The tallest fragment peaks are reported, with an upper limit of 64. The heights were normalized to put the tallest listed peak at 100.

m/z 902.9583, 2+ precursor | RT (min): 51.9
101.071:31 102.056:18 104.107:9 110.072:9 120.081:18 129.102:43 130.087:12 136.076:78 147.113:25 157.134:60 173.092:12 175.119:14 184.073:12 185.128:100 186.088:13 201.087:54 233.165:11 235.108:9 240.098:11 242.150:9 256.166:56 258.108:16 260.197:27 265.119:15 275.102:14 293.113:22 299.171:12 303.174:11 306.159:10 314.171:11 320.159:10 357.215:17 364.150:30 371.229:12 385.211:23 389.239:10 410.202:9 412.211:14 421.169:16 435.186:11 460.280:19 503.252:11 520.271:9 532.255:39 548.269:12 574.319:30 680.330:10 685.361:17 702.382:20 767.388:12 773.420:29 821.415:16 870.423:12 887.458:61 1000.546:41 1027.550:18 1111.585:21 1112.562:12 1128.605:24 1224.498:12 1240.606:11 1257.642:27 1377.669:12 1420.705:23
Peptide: ALAEYEQLNAQNAELK
How sure: 99%
Alternatives: none found
Mods: none
Chemical formula: C78H125N21O28
Intensity explained: 75%
Backbone bonds with an ion: 14 of 15
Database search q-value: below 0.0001
Taxon: Drosophila melanogaster
Residues whose order the peaks leave open: A1-L2
Interpreted peaks: y1 = 147.113 | y2 = 260.197 | y3 = 389.239 | y4 = 460.280 | y5 = 574.319 | y6 = 702.382 | y7 = 773.420 | y8 = 887.458 | y9 = 1000.546 | y10 = 1128.605 | y11 = 1257.642 | y12 = 1420.705 | b2 = 185.128 | b3 = 256.166 | b4 = 385.211 | b5 = 548.269 | y1-H2O = 129.102 | y1-NH3 = 130.087 | y3-H2O = 371.229 | y11-NH3 = 1240.606 | a2 = 157.134 | a4 = 357.215 | internal-AE-CO = 173.092 | internal-NA = 186.088 | internal-AE = 201.087 | internal-EQ-H2O = 240.098 | internal-QL = 242.150 | internal-EQ = 258.108 | internal-EY-CO = 265.119 | internal-EY-H2O = 275.102 | internal-EY = 293.113 | internal-LNA = 299.171 | internal-LAE = 314.171 | internal-AEY = 364.150 | internal-YEQ = 421.169 | Q immonium = 101.071 | E immonium = 102.056 | Y immonium = 136.076

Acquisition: Sample: Drosophila melanogaster. Protein digestion was performed with trypsin. Fragment spectra were generated by HCD and measured on Q Exactive.